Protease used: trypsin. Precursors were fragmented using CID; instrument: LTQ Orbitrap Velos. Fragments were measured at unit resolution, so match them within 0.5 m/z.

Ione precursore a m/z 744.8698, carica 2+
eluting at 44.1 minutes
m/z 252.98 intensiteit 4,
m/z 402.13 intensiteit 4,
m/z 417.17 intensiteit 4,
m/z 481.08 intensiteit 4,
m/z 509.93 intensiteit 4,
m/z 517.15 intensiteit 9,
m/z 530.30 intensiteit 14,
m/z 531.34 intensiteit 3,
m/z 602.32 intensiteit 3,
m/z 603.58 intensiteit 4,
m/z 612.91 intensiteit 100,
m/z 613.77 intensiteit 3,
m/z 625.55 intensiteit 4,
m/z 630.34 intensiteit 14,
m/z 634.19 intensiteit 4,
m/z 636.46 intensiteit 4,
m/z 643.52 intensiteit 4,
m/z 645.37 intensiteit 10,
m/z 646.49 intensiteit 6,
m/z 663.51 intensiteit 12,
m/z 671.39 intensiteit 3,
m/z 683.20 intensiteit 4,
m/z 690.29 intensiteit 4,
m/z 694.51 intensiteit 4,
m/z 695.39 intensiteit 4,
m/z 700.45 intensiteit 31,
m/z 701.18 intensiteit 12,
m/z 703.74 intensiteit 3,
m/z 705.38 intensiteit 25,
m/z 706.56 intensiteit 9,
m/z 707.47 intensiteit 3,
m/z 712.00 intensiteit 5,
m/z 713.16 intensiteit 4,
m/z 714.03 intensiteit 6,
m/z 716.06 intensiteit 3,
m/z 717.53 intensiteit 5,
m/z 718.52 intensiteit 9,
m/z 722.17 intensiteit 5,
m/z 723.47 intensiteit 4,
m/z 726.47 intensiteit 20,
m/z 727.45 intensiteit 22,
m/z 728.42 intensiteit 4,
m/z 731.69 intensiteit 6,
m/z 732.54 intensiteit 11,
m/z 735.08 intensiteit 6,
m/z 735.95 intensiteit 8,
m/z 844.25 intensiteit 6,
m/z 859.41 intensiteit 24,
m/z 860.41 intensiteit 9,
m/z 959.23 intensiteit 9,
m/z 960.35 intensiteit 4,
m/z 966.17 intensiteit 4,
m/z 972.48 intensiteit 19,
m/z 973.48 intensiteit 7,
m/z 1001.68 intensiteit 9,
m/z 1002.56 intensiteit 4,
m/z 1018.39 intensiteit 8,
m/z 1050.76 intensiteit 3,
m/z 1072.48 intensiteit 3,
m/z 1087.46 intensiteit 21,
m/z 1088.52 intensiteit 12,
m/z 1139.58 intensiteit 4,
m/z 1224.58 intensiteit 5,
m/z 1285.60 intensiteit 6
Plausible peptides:
1. YTHDIDVDLNVGK (99%)
PTMs: none | Monoisotopic mass: 1487.7256 Da | Explained intensity: 55% | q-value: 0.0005 | Residues whose order the peaks leave open: D6-V7, N10-V11, G12-K13
Assignments:
402.13 → b3
417.17 → y4
517.15 → b4
530.30 → y5
531.34 → y5 isotope
602.32 → a5
612.91 → y11++
630.34 → b5
645.37 → y6
663.51 → y12++
726.47 → y7-H2O
735.95 → parent-H2O++
844.25 → b7
859.41 → y8
860.41 → y8 isotope
959.23 → b8
960.35 → b8 isotope
972.48 → y9
973.48 → y9 isotope
1072.48 → b9
1087.46 → y10
1088.52 → y10 isotope
1224.58 → y11
1285.60 → b11